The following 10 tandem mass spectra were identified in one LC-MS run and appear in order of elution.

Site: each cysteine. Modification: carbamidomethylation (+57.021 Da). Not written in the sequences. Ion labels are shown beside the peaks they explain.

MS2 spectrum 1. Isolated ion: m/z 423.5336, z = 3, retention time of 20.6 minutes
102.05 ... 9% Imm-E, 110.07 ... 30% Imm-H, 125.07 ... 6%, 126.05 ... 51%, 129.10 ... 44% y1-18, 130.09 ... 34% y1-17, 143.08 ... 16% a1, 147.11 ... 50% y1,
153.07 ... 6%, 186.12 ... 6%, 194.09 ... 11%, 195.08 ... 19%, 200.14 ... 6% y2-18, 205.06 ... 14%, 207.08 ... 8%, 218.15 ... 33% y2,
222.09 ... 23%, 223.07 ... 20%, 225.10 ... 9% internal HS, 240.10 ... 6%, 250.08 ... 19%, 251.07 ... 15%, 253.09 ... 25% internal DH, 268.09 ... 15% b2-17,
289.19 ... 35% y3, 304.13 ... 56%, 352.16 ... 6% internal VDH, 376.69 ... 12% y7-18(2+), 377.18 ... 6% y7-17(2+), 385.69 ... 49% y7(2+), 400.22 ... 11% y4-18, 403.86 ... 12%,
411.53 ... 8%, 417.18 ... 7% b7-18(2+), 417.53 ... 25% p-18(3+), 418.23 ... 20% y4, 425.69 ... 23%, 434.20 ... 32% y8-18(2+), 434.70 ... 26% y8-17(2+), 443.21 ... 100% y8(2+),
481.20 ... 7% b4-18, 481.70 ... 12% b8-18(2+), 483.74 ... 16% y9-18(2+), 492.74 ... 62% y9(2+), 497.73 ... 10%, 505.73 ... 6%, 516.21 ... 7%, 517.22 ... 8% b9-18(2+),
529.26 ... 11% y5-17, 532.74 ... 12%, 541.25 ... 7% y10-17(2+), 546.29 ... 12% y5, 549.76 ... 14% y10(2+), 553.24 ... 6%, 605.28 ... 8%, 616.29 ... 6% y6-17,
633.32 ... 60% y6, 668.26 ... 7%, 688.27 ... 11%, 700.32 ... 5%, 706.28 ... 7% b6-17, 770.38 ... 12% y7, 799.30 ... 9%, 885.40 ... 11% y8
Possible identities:
1. [+42.0106]-QNVDHSQEAAK, probability 99%
Chemical formula: C51H81N17O21
Mass error: -0.3 ppm
Share of listed intensity explained: 69%
Neutral mass: 1267.579 Da

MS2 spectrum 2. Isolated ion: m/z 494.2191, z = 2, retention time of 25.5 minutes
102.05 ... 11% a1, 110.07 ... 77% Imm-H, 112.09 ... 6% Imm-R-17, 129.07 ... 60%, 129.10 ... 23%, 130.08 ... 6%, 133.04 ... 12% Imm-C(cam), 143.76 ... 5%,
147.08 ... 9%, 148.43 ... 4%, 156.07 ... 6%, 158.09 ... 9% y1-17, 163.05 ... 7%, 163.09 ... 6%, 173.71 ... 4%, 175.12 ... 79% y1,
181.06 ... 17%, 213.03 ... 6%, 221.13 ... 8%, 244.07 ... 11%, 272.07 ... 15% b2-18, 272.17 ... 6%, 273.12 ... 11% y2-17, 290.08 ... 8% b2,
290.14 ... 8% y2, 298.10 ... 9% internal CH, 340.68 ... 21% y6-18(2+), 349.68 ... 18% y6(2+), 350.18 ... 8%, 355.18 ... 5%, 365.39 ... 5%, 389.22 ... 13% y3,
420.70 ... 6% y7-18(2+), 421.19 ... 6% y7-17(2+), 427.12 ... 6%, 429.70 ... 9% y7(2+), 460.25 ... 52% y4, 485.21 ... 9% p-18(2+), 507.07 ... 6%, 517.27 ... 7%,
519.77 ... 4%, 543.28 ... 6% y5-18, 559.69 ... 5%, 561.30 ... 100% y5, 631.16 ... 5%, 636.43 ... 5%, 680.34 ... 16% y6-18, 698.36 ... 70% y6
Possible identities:
1. [+42.0106]-SCHTAVDR, probability 99%
Chemical formula: C38H62N14O15S
Mass error: -0.3 ppm
Share of listed intensity explained: 71%
Neutral mass: 986.424 Da

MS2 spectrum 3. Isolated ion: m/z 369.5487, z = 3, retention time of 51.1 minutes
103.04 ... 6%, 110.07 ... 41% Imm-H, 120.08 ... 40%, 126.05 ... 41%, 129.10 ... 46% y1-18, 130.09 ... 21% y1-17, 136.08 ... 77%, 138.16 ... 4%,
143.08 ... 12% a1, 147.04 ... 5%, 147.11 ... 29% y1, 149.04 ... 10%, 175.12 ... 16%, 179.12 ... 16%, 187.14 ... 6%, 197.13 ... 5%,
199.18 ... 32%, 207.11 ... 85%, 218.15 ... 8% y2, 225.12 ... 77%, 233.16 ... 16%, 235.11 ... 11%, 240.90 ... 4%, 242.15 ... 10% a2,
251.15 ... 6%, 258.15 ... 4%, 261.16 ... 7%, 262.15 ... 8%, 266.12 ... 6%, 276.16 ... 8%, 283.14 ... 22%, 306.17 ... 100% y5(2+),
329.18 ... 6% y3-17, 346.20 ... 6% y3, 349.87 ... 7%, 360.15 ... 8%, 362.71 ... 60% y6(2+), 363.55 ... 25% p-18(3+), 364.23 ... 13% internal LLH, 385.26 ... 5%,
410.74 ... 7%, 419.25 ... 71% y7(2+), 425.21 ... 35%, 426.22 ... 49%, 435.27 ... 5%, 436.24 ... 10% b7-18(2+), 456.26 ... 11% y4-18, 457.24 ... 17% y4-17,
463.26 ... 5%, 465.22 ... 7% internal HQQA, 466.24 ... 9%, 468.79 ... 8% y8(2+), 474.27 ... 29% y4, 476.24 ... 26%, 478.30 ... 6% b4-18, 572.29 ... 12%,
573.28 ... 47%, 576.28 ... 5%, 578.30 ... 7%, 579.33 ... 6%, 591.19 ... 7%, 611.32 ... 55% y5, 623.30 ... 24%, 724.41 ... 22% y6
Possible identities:
1. [+42.0106]-QVLLHQQAK, probability 99%
Chemical formula: C49H83N15O14
Mass error: -0.1 ppm
Share of listed intensity explained: 44%
Neutral mass: 1105.624 Da

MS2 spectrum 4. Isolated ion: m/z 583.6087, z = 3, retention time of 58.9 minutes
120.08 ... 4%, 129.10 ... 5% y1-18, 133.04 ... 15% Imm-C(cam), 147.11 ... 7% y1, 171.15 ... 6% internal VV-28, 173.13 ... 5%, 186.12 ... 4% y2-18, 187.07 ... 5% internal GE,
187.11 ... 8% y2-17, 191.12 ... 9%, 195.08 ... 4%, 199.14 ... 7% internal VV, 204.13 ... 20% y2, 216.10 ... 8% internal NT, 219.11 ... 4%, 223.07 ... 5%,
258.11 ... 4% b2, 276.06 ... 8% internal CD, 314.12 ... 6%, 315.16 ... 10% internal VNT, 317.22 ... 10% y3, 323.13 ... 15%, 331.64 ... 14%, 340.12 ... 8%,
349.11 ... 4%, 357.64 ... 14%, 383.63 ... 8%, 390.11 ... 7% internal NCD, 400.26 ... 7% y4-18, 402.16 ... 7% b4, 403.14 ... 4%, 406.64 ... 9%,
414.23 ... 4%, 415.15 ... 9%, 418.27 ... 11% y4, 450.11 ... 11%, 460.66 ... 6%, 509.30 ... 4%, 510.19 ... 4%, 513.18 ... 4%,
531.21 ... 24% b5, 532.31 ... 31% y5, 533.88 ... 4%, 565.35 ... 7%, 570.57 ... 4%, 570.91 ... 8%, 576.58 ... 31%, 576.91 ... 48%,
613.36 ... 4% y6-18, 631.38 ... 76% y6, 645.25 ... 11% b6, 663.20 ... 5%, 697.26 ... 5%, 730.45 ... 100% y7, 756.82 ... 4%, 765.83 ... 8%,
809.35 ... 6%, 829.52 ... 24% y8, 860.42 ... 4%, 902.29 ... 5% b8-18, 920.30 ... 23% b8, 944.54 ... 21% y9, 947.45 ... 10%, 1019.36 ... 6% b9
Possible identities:
1. [+42.0106]-QSSGENCDVVVNTLGK, probability 99%
Chemical formula: C70H117N21O29S
Mass error: -0.2 ppm
Share of listed intensity explained: 61%
Neutral mass: 1747.804 Da

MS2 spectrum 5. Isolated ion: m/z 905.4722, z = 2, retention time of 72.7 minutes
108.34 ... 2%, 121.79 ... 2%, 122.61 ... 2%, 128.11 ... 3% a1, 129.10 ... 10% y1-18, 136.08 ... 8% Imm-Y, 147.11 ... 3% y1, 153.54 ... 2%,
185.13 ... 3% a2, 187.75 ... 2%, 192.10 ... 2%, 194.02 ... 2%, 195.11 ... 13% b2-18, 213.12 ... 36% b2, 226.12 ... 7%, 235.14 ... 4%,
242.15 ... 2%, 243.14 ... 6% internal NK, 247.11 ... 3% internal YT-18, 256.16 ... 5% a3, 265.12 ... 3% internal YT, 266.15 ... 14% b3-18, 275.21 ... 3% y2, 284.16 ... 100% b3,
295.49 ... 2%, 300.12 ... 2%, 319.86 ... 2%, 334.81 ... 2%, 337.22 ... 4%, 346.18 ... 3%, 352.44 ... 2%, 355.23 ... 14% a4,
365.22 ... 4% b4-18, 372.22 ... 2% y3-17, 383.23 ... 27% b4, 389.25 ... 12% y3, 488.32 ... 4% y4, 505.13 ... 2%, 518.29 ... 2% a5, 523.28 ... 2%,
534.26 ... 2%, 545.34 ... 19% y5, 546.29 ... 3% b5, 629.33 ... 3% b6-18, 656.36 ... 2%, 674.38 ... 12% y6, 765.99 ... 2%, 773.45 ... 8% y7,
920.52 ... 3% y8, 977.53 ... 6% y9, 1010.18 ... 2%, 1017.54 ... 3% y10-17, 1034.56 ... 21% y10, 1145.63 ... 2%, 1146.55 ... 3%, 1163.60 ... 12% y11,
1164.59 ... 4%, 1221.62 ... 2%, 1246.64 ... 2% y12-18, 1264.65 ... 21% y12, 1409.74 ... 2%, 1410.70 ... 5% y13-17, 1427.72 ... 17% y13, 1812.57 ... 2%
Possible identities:
1. [+42.0106]-LGAVYTEGGFVEGVNKK, probability 99%
Chemical formula: C82H128N20O26
Mass error: -0.6 ppm
Share of listed intensity explained: 86%
Neutral mass: 1808.930 Da

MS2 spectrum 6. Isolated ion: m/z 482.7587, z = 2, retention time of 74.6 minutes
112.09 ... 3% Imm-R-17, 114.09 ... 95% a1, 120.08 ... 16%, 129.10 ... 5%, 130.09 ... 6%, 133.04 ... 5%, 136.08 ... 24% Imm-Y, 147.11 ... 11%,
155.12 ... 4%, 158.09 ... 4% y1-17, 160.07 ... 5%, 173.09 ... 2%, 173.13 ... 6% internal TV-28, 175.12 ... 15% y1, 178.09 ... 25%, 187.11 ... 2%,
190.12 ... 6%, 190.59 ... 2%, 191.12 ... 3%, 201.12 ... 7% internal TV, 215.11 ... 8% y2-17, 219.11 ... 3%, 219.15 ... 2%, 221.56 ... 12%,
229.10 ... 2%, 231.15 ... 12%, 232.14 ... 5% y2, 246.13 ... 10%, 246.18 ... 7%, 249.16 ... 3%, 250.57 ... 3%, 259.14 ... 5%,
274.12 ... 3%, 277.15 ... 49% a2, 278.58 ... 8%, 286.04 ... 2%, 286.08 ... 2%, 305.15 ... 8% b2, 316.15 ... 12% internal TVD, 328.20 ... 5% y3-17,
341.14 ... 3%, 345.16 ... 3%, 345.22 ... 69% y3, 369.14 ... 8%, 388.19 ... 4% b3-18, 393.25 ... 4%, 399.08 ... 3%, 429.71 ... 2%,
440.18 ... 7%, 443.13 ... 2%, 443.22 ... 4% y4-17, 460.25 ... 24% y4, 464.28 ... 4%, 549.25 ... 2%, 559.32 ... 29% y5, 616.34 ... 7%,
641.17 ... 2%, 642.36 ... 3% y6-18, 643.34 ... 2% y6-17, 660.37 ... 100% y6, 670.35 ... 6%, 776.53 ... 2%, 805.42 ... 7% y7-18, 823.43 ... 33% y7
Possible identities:
1. [+42.0106]-VYTVDLGR, probability 99%
Chemical formula: C43H69N11O14
Mass error: +0.3 ppm
Share of listed intensity explained: 70%
Neutral mass: 963.503 Da

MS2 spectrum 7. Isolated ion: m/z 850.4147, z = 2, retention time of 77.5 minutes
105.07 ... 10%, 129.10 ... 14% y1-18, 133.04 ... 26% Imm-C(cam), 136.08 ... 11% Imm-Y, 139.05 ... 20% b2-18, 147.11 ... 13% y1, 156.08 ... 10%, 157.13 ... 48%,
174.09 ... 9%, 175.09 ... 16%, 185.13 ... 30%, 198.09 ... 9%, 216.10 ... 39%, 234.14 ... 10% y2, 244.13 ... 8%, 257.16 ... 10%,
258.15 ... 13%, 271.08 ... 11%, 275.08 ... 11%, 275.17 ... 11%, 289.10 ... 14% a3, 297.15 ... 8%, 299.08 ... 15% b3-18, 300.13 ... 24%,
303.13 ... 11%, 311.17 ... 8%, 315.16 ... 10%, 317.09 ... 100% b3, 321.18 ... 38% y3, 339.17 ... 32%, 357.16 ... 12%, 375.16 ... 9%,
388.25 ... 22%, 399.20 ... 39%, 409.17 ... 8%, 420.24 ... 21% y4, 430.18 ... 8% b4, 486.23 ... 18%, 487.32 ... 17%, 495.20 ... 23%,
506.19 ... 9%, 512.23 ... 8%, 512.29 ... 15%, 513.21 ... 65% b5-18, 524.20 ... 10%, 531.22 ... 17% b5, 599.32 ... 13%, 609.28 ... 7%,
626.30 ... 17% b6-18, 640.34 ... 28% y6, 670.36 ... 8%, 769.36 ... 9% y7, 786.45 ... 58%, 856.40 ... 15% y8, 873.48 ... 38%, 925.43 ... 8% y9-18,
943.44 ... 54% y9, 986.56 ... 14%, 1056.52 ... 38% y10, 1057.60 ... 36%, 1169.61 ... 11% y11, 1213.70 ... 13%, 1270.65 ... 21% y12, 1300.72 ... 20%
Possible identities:
1. [+42.0106]-GGCITLISSEGYVSSK, probability 99%
Chemical formula: C72H118N18O27S
Mass error: +0.8 ppm
Share of listed intensity explained: 44%
Neutral mass: 1698.815 Da

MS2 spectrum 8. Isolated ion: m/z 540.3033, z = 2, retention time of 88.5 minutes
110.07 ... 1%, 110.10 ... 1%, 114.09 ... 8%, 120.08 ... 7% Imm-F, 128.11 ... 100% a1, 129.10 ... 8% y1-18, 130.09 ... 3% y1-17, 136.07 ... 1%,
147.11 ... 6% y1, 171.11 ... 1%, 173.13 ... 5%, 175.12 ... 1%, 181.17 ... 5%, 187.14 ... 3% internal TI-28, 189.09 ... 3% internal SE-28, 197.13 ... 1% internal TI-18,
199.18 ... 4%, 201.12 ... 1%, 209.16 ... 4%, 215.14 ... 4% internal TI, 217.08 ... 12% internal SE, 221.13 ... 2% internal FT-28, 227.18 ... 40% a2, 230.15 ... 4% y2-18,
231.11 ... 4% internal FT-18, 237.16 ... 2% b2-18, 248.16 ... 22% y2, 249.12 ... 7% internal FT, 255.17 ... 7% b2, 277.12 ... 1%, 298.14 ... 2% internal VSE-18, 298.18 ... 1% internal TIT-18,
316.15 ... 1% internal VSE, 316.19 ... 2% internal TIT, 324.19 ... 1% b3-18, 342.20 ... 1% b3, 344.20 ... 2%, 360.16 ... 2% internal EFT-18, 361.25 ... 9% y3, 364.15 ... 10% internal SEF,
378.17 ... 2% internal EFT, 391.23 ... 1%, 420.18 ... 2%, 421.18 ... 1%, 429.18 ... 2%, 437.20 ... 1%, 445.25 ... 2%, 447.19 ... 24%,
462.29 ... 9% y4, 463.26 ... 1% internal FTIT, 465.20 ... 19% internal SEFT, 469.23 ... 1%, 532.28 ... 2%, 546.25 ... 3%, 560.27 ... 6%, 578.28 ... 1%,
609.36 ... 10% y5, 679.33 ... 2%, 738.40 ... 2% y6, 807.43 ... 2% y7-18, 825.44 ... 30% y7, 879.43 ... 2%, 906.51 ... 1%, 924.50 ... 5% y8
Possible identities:
1. [+42.0106]-LVSEFTITK, probability 99%
Chemical formula: C50H82N10O16
Mass error: +0.9 ppm
Share of listed intensity explained: 80%
Neutral mass: 1078.592 Da

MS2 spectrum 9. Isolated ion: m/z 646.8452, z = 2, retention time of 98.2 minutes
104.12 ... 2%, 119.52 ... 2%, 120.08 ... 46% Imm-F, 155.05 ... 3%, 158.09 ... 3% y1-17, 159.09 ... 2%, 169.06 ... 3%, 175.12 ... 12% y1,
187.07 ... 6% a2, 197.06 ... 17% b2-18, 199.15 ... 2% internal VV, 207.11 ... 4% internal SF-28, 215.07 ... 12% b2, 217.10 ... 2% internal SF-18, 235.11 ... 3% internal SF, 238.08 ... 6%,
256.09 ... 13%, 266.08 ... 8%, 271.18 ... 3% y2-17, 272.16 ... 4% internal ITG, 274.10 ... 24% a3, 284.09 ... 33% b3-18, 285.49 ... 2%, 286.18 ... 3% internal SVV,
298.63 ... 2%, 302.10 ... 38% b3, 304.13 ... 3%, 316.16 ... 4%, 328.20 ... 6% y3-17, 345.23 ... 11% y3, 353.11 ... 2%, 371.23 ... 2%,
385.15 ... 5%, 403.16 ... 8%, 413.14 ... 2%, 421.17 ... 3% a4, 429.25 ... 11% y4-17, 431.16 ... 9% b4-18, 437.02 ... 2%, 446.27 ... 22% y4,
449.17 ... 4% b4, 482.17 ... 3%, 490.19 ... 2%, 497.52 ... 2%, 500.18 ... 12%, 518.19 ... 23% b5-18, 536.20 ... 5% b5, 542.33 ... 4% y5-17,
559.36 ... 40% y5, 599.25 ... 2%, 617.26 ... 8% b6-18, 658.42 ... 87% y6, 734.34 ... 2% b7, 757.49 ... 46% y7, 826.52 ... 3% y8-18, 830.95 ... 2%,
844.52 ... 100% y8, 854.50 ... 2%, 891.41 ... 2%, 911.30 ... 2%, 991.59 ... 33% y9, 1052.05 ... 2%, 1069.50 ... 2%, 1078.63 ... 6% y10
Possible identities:
1. [+42.0106]-DGSFSVVITGLR, probability 99%
Chemical formula: C57H93N15O19
Mass error: -1.1 ppm
Share of listed intensity explained: 86%
Neutral mass: 1291.676 Da

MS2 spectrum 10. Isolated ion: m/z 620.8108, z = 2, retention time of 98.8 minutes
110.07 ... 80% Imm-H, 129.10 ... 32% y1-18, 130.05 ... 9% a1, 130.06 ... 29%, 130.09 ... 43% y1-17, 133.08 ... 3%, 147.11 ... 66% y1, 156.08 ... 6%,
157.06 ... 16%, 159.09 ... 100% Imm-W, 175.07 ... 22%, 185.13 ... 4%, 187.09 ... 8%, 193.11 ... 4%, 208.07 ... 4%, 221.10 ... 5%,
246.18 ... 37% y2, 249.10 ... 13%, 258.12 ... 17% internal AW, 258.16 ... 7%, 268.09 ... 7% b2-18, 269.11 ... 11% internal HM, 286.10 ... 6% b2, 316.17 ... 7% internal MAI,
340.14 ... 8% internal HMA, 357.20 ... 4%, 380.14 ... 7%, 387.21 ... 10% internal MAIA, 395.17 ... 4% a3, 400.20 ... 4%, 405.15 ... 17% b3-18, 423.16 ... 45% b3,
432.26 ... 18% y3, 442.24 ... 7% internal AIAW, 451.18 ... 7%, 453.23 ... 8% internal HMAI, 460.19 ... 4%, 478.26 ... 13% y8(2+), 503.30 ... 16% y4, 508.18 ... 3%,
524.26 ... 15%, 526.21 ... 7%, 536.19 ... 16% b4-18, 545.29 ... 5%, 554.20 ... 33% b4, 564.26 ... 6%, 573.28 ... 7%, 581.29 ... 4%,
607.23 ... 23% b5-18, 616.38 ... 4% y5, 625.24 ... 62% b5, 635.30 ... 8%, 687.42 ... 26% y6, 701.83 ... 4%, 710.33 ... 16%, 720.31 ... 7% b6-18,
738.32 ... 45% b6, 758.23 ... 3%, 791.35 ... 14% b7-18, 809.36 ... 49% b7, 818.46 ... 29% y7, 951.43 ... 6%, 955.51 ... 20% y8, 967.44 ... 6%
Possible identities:
1. [+42.0106]-DQHMAIAWVK, probability 99%
Chemical formula: C56H85N15O15S
Mass error: +0.0 ppm
Share of listed intensity explained: 79%
Neutral mass: 1239.607 Da

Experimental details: The analysed material came from Homo sapiens. Protein cleavage by trypsin. Method used for fragmentation: HCD.